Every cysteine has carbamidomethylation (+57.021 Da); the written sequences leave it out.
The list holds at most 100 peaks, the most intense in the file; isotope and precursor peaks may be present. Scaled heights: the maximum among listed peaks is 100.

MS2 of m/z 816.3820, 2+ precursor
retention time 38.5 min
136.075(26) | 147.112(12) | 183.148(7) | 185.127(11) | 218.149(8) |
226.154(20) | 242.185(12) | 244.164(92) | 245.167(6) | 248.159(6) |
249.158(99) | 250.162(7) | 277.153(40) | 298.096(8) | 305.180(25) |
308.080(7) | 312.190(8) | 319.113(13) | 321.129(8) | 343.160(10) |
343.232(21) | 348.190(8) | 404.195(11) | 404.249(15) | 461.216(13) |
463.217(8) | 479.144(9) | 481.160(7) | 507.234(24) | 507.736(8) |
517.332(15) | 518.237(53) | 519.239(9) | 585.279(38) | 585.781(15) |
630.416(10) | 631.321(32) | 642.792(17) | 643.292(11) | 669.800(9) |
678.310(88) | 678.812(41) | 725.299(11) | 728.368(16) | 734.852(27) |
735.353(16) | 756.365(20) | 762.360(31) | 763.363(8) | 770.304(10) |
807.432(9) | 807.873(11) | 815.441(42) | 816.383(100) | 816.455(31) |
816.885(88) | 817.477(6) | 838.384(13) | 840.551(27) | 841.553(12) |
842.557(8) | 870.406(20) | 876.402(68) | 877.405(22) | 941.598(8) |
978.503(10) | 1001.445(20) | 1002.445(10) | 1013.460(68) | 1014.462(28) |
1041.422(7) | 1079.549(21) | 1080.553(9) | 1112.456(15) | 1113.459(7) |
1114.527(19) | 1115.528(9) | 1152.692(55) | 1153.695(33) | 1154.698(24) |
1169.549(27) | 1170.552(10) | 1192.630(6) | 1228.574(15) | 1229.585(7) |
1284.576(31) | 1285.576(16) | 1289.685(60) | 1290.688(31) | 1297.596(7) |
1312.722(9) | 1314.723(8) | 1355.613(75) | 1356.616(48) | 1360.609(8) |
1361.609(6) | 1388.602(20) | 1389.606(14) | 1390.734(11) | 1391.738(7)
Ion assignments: y1 = 147.112; y2 = 244.164; y3 = 404.195; y4 = 461.216; y5 = 518.237; y6 = 631.321; y7 = 762.360; y8 = 876.402; y9 = 1013.460; y9 2+ = 507.234; y10 = 1169.549; y10 2+ = 585.279; y11 = 1284.576; y11 2+ = 642.792; y12 = 1355.613; y12 2+ = 678.310; y13 2+ = 734.852; b2 = 277.153; b3 = 348.190; b4 = 463.217; b6 = 756.365; b7 = 870.406; b8 = 1001.445; b9 = 1114.527; b11 = 1228.574; b12 = 1388.602; y2-H2O = 226.154; y12-NH3 2+ = 669.800; a2 = 249.158; a6 = 728.368; a12 = 1360.609; p-NH3 2+ = 807.873; p 2+ = 816.383; int(IA) = 185.127; int(ADK(+27.99)) = 343.160; imm(Y) = 136.075; y2 isotope = 245.167; a2 isotope = 250.162; y9 2+ isotope = 507.736; y5 isotope = 519.239; y10 2+ isotope = 585.781; y11 2+ isotope = 643.292; y12 2+ isotope = 678.812; y13 2+ isotope = 735.353; y7 isotope = 763.363; p 2+ isotope = 816.885; y8 isotope = 877.405; b8 isotope = 1002.445; y9 isotope = 1014.462; b9 isotope = 1115.528; y10 isotope = 1170.552; b11 isotope = 1229.585; y11 isotope = 1285.576; y12 isotope = 1356.616; a12 isotope = 1361.609; b12 isotope = 1389.606
Sequence: YIADK(+27.99)HNMLGGCPK (90%)
Modifications: formylation on K5; Chemical formula: C70H110N20O21S2; Theoretical neutral mass: 1630.7596 Da; Error: -6.2 ppm; Matched intensity: 70%; Backbone bonds with an ion: 13 of 13; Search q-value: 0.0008; Observed mass: 1630.749 Da

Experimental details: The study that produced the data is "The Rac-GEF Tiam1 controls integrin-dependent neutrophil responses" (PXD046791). Organism: Mus musculus. enzyme=trypsin. Fragmentation was carried out by HCD, with Orbitrap Fusion Lumos as the instrument.